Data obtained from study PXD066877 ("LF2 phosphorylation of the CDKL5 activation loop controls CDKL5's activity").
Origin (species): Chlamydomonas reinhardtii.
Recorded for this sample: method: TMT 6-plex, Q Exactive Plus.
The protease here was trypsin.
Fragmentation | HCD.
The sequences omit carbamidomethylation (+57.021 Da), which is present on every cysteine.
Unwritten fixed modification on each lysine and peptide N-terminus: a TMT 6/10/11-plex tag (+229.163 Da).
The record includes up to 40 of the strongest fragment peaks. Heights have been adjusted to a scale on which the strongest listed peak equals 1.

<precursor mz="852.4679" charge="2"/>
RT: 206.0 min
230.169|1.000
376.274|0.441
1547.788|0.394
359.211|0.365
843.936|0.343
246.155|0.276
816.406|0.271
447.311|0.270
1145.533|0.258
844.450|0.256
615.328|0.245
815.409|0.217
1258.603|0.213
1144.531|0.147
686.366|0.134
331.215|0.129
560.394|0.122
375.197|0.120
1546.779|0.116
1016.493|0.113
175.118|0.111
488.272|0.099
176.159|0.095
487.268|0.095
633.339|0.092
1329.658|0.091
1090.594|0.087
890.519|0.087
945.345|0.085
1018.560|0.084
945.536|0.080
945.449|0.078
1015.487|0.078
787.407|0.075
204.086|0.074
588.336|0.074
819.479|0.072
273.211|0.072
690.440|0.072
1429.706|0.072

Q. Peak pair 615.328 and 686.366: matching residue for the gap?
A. A difference of 71.038 is observed; it matches alanine (A), residue mass 71.037.

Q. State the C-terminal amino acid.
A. Lysine [K].

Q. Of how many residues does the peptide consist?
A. 11 residues in total.

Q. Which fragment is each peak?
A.
- whole tag, 230.169
- a1+, 331.215
- b1+, 359.211
- y1+, 376.274
- y2+, 447.311
- b2+, 487.268
- y3+, 560.394
- b3+, 615.328
- b4+, 686.366
- a5+, 787.407
- b5+, 815.409
- b7+, 1015.487
- y7+, 1018.560
- b8+, 1144.531

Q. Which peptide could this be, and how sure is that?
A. EQQAEAEELAK, probability 99%

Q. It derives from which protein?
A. Importin N-terminal domain-containing protein (CHLRE_13g562450v5, A0A2K3CZ13), residues 907 to 917.